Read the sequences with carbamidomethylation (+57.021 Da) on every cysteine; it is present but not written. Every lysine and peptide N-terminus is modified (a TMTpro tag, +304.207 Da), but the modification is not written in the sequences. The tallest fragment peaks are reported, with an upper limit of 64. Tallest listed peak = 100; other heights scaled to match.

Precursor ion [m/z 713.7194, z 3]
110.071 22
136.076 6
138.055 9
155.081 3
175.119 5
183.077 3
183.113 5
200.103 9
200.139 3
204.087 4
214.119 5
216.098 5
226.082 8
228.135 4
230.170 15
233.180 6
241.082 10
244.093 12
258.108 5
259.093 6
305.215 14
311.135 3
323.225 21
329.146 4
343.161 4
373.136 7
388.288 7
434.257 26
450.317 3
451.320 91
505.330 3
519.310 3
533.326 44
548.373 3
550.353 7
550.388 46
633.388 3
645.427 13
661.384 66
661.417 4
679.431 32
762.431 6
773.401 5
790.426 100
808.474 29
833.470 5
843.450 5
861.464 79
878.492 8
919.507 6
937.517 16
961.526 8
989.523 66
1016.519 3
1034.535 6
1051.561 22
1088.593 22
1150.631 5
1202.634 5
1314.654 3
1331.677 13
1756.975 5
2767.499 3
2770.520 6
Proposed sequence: EVQEAQVNEEEVK (confidence 99%)
Mods: only the fixed ones
Calculated monoisotopic mass: 2138.1352 Da
Error: +0.5 ppm
Bond coverage: 12 of 12
Neutral mass: 2138.136 Da
Residues whose order the peaks leave open: none
Identified fragments: 451.32 y1; 550.39 y2; 679.43 y3; 808.47 y4; 937.52 y5; 1051.56 y6; 1150.63 y7; 434.26 b1; 533.33 b2; 661.38 b3; 790.43 b4; 861.46 b5; 989.52 b6; 1088.59 b7; 1202.63 b8; 1331.68 b9; 661.42 y3-H2O; 919.51 y5-H2O; 1034.54 y6-NH3; 773.40 b4-NH3; 843.45 b5-H2O; 1314.65 b9-NH3; 505.33 a2; 633.39 a3; 762.43 a4; 833.47 a5; 961.53 a6; 200.10 int(AQ); 200.14 int(VQ-CO); 214.12 int(VN); 216.10 int(NE-CO); 226.08 int(NE-H2O); 228.14 int(VQ); 241.08 int(EE-H2O); 244.09 int(NE); 258.11 int(QE); 259.09 int(EE); 311.14 int(QEA-H2O); 329.15 int(QEA); 343.16 int(VNE); 373.14 int(NEE); 305.22 whole tag

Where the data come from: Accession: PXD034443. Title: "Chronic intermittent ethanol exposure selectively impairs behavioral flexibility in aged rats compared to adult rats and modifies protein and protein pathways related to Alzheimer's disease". The sample material stems from Rattus norvegicus. The sample: material: hippocampus; time: young adult (8 weeks old at start); tmt mix: ethanol gavage and water gavage rats; fraction: 5. The digest was prepared with trypsin. The spectra were recorded on Q Exactive HF.